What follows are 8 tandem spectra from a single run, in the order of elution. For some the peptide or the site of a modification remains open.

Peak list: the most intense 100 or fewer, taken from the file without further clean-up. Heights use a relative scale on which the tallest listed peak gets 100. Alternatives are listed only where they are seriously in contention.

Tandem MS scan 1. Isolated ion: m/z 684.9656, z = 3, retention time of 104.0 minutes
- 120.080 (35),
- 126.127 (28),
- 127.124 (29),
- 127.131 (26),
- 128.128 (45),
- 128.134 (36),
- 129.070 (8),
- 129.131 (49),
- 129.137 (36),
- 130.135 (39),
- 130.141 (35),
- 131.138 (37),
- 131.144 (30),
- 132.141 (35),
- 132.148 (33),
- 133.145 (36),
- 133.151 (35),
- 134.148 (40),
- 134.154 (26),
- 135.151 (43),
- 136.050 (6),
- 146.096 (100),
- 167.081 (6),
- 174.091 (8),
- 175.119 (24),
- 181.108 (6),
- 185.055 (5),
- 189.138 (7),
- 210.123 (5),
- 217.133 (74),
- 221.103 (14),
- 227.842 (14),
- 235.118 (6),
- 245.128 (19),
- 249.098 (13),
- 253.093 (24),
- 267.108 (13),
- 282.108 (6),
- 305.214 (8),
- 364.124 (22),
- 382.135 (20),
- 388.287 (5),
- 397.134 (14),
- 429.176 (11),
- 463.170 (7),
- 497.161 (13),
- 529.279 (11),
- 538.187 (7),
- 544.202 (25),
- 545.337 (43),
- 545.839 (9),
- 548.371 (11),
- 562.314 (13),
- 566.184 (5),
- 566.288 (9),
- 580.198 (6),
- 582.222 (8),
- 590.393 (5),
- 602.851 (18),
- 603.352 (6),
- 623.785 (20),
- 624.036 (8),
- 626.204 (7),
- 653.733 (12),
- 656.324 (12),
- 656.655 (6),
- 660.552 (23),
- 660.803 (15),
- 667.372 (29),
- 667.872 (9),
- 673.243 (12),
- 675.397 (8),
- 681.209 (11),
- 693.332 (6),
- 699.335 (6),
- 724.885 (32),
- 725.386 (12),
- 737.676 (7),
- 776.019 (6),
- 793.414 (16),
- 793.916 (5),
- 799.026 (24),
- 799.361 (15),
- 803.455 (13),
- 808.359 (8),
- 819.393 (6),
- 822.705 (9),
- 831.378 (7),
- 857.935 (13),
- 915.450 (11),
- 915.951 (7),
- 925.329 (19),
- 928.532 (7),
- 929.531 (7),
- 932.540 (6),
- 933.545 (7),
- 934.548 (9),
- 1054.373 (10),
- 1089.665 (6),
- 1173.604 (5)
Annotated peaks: 562.314 b2 | 675.397 b3 | 803.455 b4 | 819.393 b12 2+ | 305.214 cleaved tag | 126.127 reporter ion | 127.124 reporter ion | 127.131 reporter ion | 128.128 reporter ion | 128.134 reporter ion | 129.131 reporter ion | 129.137 reporter ion | 130.135 reporter ion | 130.141 reporter ion | 131.138 reporter ion | 131.144 reporter ion | 132.141 reporter ion | 132.148 reporter ion | 133.145 reporter ion | 133.151 reporter ion | 134.148 reporter ion | 134.154 reporter ion | 135.151 reporter ion
ID: [TMTpro]-EQLQPHENGEGNS[Phospho]ET - favoured; or [TMTpro]-EQLQPHENGEGNSET[Phospho] - outside chance
Positional isomers that this scan does not fully resolve.

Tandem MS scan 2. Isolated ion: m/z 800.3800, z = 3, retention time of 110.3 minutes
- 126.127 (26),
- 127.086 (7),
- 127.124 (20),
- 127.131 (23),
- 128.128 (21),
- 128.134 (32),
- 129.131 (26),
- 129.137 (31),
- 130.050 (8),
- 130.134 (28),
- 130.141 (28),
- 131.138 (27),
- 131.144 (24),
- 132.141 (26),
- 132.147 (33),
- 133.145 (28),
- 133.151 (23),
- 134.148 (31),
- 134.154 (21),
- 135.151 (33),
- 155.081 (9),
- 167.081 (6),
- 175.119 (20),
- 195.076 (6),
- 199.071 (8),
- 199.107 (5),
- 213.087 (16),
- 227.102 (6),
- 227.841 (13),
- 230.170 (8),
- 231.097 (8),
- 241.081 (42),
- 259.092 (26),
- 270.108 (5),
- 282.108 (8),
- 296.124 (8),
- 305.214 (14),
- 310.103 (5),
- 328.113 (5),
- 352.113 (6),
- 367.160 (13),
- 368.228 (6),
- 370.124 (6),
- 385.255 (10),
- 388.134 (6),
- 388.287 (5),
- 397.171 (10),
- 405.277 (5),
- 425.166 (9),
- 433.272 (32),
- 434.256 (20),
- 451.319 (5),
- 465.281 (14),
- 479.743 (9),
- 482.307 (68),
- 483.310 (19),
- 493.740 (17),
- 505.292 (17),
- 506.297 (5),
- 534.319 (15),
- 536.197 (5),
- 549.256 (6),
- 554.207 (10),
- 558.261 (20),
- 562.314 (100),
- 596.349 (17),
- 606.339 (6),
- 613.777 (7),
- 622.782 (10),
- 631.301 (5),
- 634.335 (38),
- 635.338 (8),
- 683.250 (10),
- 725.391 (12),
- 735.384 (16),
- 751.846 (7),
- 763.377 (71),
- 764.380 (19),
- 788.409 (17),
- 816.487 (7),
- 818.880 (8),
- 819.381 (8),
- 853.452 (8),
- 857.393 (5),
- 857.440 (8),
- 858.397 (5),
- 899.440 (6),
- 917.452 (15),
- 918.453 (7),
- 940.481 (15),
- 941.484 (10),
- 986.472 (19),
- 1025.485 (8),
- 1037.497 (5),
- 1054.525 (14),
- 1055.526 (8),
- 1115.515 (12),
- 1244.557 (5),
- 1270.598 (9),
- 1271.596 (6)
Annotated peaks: 175.119 y1 | 385.255 y3 | 482.307 y4 | 596.349 y5 | 725.391 y6 | 853.452 y7 | 940.481 y8 | 1054.525 y9 | 1270.598 y11 | 818.880 y15 2+ | 434.256 b1 | 505.292 b2 | 634.335 b3 | 763.377 b4 | 917.452 b6 | 368.228 y3-NH3 | 465.281 y4-NH3 | 1037.497 y9-NH3 | 899.440 b6-H2O | 606.339 a3 | 735.384 a4 | 270.108 int. GPD | 367.160 int. PGPD | 305.214 cleaved tag | 126.127 reporter ion | 127.124 reporter ion | 127.131 reporter ion | 128.128 reporter ion | 128.134 reporter ion | 129.131 reporter ion | 129.137 reporter ion | 130.134 reporter ion | 130.141 reporter ion | 131.138 reporter ion | 131.144 reporter ion | 132.141 reporter ion | 132.147 reporter ion | 133.145 reporter ion | 133.151 reporter ion | 134.148 reporter ion | 134.154 reporter ion | 135.151 reporter ion | 483.310 y4 isotope | 506.297 b2 isotope | 635.338 b3 isotope | 764.380 b4 isotope | 819.381 y15 2+ isotope | 918.453 b6 isotope | 941.484 y8 isotope | 1055.526 y9 isotope | 1271.596 y11 isotope
ID: [TMTpro]-EAEEPGPDSENSQENPPLR - secure

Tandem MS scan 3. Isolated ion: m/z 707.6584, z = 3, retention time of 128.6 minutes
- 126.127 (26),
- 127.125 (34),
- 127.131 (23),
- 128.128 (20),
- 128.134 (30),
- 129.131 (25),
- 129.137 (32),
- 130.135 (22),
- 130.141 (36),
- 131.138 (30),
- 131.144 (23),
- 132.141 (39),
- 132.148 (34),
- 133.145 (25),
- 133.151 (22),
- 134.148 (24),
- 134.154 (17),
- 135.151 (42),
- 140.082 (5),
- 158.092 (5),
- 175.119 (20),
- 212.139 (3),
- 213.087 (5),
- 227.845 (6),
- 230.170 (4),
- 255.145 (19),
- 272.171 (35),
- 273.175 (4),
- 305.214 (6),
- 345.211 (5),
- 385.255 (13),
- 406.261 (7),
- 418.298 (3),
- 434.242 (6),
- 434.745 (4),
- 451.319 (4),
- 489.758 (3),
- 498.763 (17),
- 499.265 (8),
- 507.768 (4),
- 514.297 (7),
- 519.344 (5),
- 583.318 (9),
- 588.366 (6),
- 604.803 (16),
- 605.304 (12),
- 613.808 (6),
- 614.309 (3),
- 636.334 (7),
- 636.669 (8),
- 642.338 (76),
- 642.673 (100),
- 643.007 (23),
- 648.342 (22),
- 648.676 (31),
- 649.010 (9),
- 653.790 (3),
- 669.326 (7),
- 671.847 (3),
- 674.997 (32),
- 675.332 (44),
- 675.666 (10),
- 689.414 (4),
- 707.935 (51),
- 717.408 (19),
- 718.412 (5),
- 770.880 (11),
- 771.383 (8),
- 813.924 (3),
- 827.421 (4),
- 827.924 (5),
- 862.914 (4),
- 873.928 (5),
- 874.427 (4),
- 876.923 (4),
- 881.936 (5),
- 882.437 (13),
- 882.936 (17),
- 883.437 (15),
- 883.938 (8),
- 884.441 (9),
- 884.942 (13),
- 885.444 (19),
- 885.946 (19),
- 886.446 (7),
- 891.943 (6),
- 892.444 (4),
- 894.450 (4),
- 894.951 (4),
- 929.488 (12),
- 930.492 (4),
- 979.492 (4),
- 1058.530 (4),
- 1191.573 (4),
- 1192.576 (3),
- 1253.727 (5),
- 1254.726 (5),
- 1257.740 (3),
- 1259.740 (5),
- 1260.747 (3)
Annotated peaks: 175.119 y1 | 272.171 y2 | 385.255 y3 | 514.297 y4 | 653.790 y10 2+ | 406.261 b1 | 519.344 b2 | 158.092 y1-NH3 | 255.145 y2-NH3 | 583.318 y5-H3PO4 | 434.242 y7-H3PO4 2+ | 498.763 y8-H3PO4 2+ | 604.803 y10-H3PO4 2+ | 669.326 y11-H3PO4 2+ | 588.366 b3-H3PO4 | 717.408 b4-H3PO4 | 929.488 b6-H3PO4 | 1058.530 b7-H3PO4 | 671.847 b9-H3PO4 2+ | 674.997 parent-H3PO4 3+ | 305.214 cleaved tag | 126.127 reporter ion | 127.125 reporter ion | 127.131 reporter ion | 128.128 reporter ion | 128.134 reporter ion | 129.131 reporter ion | 129.137 reporter ion | 130.135 reporter ion | 130.141 reporter ion | 131.138 reporter ion | 131.144 reporter ion | 132.141 reporter ion | 132.148 reporter ion | 133.145 reporter ion | 133.151 reporter ion | 134.148 reporter ion | 134.154 reporter ion | 135.151 reporter ion | 273.175 y2 isotope | 434.745 y7-H3PO4 2+ isotope | 499.265 y8-H3PO4 2+ isotope | 605.304 y10-H3PO4 2+ isotope | 675.332 parent-H3PO4 3+ isotope | 675.666 parent-H3PO4 3+ 2nd isotope | 718.412 b4-H3PO4 isotope | 930.492 b6-H3PO4 isotope
ID: [TMTpro]-TIS[Phospho]EPDEQRS[Phospho]ELPR - secure

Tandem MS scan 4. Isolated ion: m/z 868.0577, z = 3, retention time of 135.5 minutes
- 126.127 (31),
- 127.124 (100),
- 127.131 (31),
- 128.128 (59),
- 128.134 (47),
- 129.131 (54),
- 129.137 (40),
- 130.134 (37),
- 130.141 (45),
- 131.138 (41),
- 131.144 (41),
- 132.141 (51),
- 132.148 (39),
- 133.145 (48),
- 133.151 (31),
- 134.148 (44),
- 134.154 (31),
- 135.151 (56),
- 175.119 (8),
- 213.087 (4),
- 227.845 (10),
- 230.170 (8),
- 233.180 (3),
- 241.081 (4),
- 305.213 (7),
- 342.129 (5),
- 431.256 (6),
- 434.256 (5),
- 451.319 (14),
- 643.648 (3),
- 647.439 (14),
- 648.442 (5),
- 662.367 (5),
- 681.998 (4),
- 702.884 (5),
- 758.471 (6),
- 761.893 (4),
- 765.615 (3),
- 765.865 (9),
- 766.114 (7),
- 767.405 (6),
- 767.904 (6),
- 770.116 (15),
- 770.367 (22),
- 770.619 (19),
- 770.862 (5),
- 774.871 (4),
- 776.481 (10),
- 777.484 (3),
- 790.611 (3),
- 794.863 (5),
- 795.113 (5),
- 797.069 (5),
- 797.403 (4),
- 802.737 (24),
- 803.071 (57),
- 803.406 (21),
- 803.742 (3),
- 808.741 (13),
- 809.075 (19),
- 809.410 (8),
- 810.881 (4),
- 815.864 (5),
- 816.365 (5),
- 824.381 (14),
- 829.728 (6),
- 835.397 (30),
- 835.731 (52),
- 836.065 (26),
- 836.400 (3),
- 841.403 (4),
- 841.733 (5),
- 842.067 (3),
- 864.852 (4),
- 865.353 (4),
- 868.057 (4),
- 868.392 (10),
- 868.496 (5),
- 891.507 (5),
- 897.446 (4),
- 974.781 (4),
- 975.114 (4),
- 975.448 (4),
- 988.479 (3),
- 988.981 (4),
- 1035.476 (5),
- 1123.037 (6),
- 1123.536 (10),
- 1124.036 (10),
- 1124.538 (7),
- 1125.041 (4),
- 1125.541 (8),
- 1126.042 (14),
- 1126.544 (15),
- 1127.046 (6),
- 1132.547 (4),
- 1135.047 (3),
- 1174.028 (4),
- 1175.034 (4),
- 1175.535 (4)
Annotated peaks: 451.319 y1 | 647.439 y3 | 776.481 y4 | 891.507 y5 | 702.884 y9 2+ | 767.405 y10 2+ | 758.471 y4-H2O | 988.479 y16-H3PO4 2+ | 431.256 b2-H3PO4 | 864.852 b14-H3PO4 2+ | 835.397 parent-H3PO4 3+ | 868.057 parent 3+ | 305.213 cleaved tag | 126.127 reporter ion | 127.124 reporter ion | 127.131 reporter ion | 128.128 reporter ion | 128.134 reporter ion | 129.131 reporter ion | 129.137 reporter ion | 130.134 reporter ion | 130.141 reporter ion | 131.138 reporter ion | 131.144 reporter ion | 132.141 reporter ion | 132.148 reporter ion | 133.145 reporter ion | 133.151 reporter ion | 134.148 reporter ion | 134.154 reporter ion | 135.151 reporter ion | 648.442 y3 isotope | 767.904 y10 2+ isotope | 777.484 y4 isotope | 835.731 parent-H3PO4 3+ isotope | 836.065 parent-H3PO4 3+ 2nd isotope | 836.400 parent-H3PO4 3+ 3rd isotope | 865.353 b14-H3PO4 2+ isotope | 868.392 parent 3+ isotope | 988.981 y16-H3PO4 2+ isotope
ID: [TMTpro]-GS[Phospho]GGS[Phospho]SGDELREDDEPVK[TMTpro] - uncertain; or [TMTpro]-GS[Phospho]GGSS[Phospho]GDELREDDEPVK[TMTpro] - uncertain; or [TMTpro]-GSGGS[Phospho]S[Phospho]GDELREDDEPVK[TMTpro] - outside chance
Positional isomers that this scan does not fully resolve.

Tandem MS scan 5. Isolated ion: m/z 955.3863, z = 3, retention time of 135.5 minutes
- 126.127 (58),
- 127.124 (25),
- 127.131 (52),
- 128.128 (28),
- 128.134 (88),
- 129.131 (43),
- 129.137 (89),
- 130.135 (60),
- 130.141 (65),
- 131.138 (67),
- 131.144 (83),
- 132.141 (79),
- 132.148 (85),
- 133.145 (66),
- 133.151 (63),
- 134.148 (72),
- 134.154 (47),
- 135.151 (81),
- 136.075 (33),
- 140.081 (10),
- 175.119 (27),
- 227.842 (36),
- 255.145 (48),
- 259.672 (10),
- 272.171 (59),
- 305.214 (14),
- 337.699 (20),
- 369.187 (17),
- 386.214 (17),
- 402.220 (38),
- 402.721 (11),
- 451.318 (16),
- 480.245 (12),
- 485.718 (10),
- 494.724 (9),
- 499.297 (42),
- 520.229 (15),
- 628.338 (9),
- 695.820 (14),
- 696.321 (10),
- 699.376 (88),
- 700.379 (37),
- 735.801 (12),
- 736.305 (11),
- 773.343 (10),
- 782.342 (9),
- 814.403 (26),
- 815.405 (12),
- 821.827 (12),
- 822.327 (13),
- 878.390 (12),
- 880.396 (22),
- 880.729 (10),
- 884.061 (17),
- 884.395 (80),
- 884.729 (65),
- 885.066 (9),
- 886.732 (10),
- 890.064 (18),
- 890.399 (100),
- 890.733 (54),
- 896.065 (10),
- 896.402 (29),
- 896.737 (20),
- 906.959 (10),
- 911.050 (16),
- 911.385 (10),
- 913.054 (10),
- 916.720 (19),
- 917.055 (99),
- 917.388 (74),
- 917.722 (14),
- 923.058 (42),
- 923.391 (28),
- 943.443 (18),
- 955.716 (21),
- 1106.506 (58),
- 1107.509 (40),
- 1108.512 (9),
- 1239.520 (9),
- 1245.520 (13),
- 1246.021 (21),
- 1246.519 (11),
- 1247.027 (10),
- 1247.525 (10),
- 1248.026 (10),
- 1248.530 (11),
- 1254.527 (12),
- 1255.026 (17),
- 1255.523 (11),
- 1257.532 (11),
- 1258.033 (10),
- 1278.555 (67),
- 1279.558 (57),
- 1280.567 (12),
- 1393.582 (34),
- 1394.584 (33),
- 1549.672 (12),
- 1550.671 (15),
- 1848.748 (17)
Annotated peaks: 175.119 y1 | 272.171 y2 | 386.214 y3 | 499.297 y4 | 628.338 y5 | 699.376 y6 | 814.403 y7 | 943.443 y8 | 1106.506 y9 | 1278.555 y11 | 1393.582 y12 | 1549.672 y14 | 259.672 b2 2+ | 255.145 y2-NH3 | 369.187 y3-NH3 | 337.699 b4-H3PO4 2+ | 402.220 b5-H3PO4 2+ | 485.718 b6-H3PO4 2+ | 136.075 imm. Y | 305.214 cleaved tag | 126.127 reporter ion | 127.124 reporter ion | 127.131 reporter ion | 128.128 reporter ion | 128.134 reporter ion | 129.131 reporter ion | 129.137 reporter ion | 130.135 reporter ion | 130.141 reporter ion | 131.138 reporter ion | 131.144 reporter ion | 132.141 reporter ion | 132.148 reporter ion | 133.145 reporter ion | 133.151 reporter ion | 134.148 reporter ion | 134.154 reporter ion | 135.151 reporter ion | 402.721 b5-H3PO4 2+ isotope | 700.379 y6 isotope | 815.405 y7 isotope | 1107.509 y9 isotope | 1108.512 y9 2nd isotope | 1279.558 y11 isotope | 1280.567 y11 2nd isotope | 1394.584 y12 isotope | 1550.671 y14 isotope
ID: [TMTpro]-GRSS[Phospho]ES[Phospho]SC[Carbamidomethyl]GVDGDYEDAELNPR - uncertain; or [TMTpro]-GRSS[Phospho]ESS[Phospho]C[Carbamidomethyl]GVDGDYEDAELNPR - outside chance; or [TMTpro]-GRS[Phospho]SES[Phospho]SC[Carbamidomethyl]GVDGDYEDAELNPR - outside chance; or [TMTpro]-GRS[Phospho]SESS[Phospho]C[Carbamidomethyl]GVDGDYEDAELNPR - outside chance
Positional isomers that this scan does not fully resolve.

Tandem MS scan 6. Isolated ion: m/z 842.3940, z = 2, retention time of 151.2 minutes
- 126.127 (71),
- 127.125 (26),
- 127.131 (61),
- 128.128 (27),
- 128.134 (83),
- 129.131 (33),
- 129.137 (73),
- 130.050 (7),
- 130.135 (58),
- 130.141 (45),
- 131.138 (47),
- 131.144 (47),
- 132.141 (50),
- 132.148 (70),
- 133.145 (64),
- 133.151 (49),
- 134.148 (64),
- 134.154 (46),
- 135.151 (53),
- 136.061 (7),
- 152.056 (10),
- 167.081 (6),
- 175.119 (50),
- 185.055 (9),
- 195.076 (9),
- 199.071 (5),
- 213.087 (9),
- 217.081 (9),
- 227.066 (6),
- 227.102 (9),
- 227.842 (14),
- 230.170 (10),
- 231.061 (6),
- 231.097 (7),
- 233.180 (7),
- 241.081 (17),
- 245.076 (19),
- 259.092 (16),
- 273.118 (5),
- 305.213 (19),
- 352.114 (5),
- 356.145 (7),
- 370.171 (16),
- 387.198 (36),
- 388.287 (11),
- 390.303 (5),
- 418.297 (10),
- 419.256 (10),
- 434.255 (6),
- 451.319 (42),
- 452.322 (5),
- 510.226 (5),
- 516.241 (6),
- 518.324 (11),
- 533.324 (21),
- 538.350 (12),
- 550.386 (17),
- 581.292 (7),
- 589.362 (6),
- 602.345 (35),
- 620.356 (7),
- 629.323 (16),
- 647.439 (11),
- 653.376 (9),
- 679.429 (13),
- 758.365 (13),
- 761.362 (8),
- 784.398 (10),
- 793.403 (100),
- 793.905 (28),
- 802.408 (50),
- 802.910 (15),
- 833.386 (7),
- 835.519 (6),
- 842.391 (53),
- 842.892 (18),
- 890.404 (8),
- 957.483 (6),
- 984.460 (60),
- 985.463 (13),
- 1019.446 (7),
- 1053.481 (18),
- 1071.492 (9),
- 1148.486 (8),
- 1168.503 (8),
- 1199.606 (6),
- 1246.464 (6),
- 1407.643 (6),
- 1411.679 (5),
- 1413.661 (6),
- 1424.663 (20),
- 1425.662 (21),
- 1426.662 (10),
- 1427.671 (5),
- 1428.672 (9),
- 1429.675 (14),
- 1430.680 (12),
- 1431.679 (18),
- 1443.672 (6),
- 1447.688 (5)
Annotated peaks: 175.119 y1 | 387.198 y3 | 516.241 y4 | 629.323 y5 | 758.365 y6 | 984.460 y8 | 418.297 b1 | 533.324 b2 | 273.118 y2-NH3 | 370.171 y3-NH3 | 1053.481 y9-H3PO4 | 1168.503 y10-H3PO4 | 602.345 b3-H3PO4 | 957.483 b6-H3PO4 | 1199.606 b8-H3PO4 | 1411.679 b10-H3PO4 | 390.303 a1 | 793.403 parent-H3PO4 2+ | 833.386 parent-H2O 2+ | 842.391 parent 2+ | 356.145 int. PEE | 305.213 cleaved tag | 126.127 reporter ion | 127.125 reporter ion | 127.131 reporter ion | 128.128 reporter ion | 128.134 reporter ion | 129.131 reporter ion | 129.137 reporter ion | 130.135 reporter ion | 130.141 reporter ion | 131.138 reporter ion | 131.144 reporter ion | 132.141 reporter ion | 132.148 reporter ion | 133.145 reporter ion | 133.151 reporter ion | 134.148 reporter ion | 134.154 reporter ion | 135.151 reporter ion | 793.905 parent-H3PO4 2+ isotope | 842.892 parent 2+ isotope | 985.463 y8 isotope
ID: [TMTpro]-LDS[Phospho]PEELEPDR - secure

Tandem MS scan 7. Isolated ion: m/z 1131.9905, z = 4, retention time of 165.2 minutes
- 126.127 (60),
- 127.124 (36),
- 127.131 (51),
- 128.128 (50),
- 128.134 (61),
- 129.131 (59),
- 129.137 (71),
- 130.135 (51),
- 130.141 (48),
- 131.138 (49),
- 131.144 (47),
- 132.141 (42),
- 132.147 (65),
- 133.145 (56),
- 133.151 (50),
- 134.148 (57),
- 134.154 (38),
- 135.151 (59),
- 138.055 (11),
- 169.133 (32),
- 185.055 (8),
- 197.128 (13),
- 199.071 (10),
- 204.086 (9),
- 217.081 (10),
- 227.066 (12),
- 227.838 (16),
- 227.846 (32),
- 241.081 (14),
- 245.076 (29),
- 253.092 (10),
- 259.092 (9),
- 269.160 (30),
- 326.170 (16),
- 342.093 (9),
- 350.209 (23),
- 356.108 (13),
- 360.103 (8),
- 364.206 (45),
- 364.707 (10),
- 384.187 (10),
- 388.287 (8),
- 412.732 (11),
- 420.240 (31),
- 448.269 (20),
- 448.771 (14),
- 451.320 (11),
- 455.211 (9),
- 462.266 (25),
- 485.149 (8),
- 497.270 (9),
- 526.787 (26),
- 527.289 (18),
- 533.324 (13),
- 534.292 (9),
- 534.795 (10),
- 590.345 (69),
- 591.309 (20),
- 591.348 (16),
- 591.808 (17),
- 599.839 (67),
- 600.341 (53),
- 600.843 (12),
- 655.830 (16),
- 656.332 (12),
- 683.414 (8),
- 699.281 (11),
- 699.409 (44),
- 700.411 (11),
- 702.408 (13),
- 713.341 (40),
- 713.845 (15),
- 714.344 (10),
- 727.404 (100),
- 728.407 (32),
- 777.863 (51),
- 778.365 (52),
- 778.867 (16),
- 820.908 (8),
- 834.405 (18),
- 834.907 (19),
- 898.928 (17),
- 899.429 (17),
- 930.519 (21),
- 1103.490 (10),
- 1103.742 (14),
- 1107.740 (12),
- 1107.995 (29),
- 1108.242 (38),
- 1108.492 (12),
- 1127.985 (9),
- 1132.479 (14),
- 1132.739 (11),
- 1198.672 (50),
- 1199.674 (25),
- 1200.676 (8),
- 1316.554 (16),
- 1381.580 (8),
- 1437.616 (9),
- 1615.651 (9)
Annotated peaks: 269.160 y2 | 384.187 y3 | 497.270 y4 | 1198.672 y8 | 599.839 y8 2+ | 420.240 b1 | 533.324 b2 | 590.345 b3 | 727.404 b4 | 364.206 b4 2+ | 412.732 b5 2+ | 462.266 b6 2+ | 526.787 b7 2+ | 591.309 b8 2+ | 655.830 b9 2+ | 713.341 b10 2+ | 777.863 b11 2+ | 834.405 b12 2+ | 898.928 b13 2+ | 820.908 y12-H3PO4 2+ | 699.409 a4 | 169.133 int. PV-CO | 197.128 int. PV | 199.071 int. ES-H2O | 217.081 int. ES | 227.066 int. ED-H2O | 241.081 int. EE-H2O | 245.076 int. ED | 253.092 int. DH | 259.092 int. EE | 326.170 int. PVE | 342.093 int. DED-H2O | 360.103 int. DED | 455.211 int. PVEE | 699.281 int. PVEEED | 702.408 int. DPGK[TMTpro] | 930.519 int. PGK[TMTpro]DLD | 126.127 reporter ion | 127.124 reporter ion | 127.131 reporter ion | 128.128 reporter ion | 128.134 reporter ion | 129.131 reporter ion | 129.137 reporter ion | 130.135 reporter ion | 130.141 reporter ion | 131.138 reporter ion | 131.144 reporter ion | 132.141 reporter ion | 132.147 reporter ion | 133.145 reporter ion | 133.151 reporter ion | 134.148 reporter ion | 134.154 reporter ion | 135.151 reporter ion | 364.707 b4 2+ isotope | 527.289 b7 2+ isotope | 591.348 b3 isotope | 591.808 b8 2+ isotope | 600.341 y8 2+ isotope | 600.843 y8 2+ 2nd isotope | 656.332 b9 2+ isotope | 700.411 a4 isotope | 713.845 b10 2+ isotope | 714.344 b10 2+ 2nd isotope | 728.407 b4 isotope | 778.365 b11 2+ isotope | 778.867 b11 2+ 2nd isotope | 834.907 b12 2+ isotope | 899.429 b13 2+ isotope | 1199.674 y8 isotope | 1200.676 y8 2nd isotope
ID: [TMTpro]-DLGHPVEEEDELESGDQEDEDDES[Phospho]EDPGK[TMTpro]DLDHI - uncertain; or [TMTpro]-DLGHPVEEEDELES[Phospho]GDQEDEDDESEDPGK[TMTpro]DLDHI - uncertain
Positional isomers that this scan does not fully resolve.

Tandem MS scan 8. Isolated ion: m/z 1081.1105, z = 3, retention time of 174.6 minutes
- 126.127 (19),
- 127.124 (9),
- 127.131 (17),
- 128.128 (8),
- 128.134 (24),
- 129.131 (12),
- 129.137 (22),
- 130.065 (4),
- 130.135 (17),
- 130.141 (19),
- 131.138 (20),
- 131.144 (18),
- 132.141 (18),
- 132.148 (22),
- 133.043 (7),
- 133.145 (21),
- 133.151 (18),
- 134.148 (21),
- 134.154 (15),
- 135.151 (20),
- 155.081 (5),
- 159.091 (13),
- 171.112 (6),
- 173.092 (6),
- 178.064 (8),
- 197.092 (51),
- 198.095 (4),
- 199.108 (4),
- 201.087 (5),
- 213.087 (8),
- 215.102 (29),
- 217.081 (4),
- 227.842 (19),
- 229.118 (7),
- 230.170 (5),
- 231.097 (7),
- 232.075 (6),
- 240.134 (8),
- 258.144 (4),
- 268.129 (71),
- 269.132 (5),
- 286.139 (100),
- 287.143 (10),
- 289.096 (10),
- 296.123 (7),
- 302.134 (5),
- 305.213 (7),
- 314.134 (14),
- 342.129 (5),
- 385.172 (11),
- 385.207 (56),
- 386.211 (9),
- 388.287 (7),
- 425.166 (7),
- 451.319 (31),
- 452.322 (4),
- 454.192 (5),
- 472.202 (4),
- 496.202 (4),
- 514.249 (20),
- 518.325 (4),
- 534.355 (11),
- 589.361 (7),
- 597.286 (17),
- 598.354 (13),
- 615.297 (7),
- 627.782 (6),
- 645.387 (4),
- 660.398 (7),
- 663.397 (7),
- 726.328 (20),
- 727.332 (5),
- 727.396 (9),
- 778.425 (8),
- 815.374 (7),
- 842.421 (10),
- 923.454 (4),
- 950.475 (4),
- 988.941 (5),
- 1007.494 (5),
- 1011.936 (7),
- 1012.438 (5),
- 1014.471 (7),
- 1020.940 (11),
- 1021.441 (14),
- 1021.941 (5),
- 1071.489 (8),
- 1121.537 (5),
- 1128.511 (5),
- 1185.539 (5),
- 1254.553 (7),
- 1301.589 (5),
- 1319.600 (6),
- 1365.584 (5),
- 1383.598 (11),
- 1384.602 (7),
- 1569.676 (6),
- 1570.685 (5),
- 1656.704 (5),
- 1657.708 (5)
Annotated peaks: 451.319 y1 | 598.354 y2 | 727.396 y3 | 842.421 y4 | 1014.471 y6 | 1071.489 y7 | 1128.511 y8 | 1185.539 y9 | 215.102 b2 | 286.139 b3 | 385.207 b4 | 514.249 b5 | 615.297 b6 | 815.374 b8 | 534.355 y2-CH4SO | 663.397 y3-CH4SO | 778.425 y4-CH4SO | 950.475 y6-CH4SO | 1007.494 y7-CH4SO | 1121.537 y9-CH4SO | 1254.553 y10-H3PO4 | 627.782 y10-H3PO4 2+ | 1383.598 y11-H3PO4 | 1569.676 y12-H3PO4 | 1656.704 y13-H3PO4 | 1020.940 y17-H3PO4 2+ | 197.092 b2-H2O | 268.129 b3-H2O | 597.286 b6-H2O | 726.328 b7-H2O | 258.144 a3 | 155.081 int. TA-H2O | 171.112 int. AV | 173.092 int. TA | 199.108 int. PT | 201.087 int. EA | 213.087 int. ET-H2O | 217.081 int. TD | 229.118 int. VE | 231.097 int. ET | 232.075 int. AC[Carbamidomethyl] | 289.096 int. C[Carbamidomethyl]Q | 296.123 int. PTD-H2O | 302.134 int. TEA | 314.134 int. PTD | 385.172 int. PTDA | 472.202 int. PTDAS | 133.043 imm. C(cam) | 159.091 imm. W | 305.213 cleaved tag | 126.127 reporter ion | 127.124 reporter ion | 127.131 reporter ion | 128.128 reporter ion | 128.134 reporter ion | 129.131 reporter ion | 129.137 reporter ion | 130.135 reporter ion | 130.141 reporter ion | 131.138 reporter ion | 131.144 reporter ion | 132.141 reporter ion | 132.148 reporter ion | 133.145 reporter ion | 133.151 reporter ion | 134.148 reporter ion | 134.154 reporter ion | 135.151 reporter ion | 198.095 b2-H2O isotope | 269.132 b3-H2O isotope | 287.143 b3 isotope | 386.211 b4 isotope | 452.322 y1 isotope | 727.332 b7-H2O isotope | 1021.441 y17-H3PO4 2+ isotope | 1021.941 y17-H3PO4 2+ 2nd isotope | 1384.602 y11-H3PO4 isotope | 1570.685 y12-H3PO4 isotope | 1657.708 y13-H3PO4 isotope
ID: [Acetyl]-ATAVETEAC[Carbamidomethyl]QPTDASWES[Phospho]GGGGDDEM[Oxidation]K[TMTpro] - secure

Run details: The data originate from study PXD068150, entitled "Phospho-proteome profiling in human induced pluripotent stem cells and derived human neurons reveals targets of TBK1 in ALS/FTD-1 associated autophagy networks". Species of origin: Homo sapiens. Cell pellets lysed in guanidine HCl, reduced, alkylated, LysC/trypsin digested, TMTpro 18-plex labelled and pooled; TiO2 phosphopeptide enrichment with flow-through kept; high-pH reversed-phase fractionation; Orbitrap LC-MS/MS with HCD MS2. The sample: method: TMTpro 18-plex, Orbitrap HCD MS2. The peptides result from digestion with trypsin. The fragmentation method was HCD.